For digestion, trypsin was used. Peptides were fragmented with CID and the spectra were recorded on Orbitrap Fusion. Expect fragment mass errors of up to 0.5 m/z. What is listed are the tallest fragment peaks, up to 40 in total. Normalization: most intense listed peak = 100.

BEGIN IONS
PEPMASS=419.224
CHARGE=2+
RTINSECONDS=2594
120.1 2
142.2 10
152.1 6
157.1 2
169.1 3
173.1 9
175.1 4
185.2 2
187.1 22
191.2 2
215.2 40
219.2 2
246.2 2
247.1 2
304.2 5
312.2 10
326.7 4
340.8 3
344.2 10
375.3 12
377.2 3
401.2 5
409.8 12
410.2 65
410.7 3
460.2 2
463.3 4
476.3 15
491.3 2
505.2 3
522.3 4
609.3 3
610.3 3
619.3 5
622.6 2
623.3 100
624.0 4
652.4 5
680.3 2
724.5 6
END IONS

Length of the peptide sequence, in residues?
Residue count: 7.

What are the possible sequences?
LTFTAER (0.99)

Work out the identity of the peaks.
120.1 (imm F); 157.1 (y1-H2O); 175.1 (y1); 187.1 (a2); 215.2 (b2); 304.2 (y2); 312.2 (y5²⁺); 344.2 (b3-H2O); 375.3 (y3); 410.2 (parent-H2O²⁺); 463.3 (b4); 476.3 (y4); 623.3 (y5); 724.5 (y6)

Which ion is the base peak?
The ion y5 gives the peak at m/z 623.3; it corresponds to the last 5 residues (FTAER), charge 1+.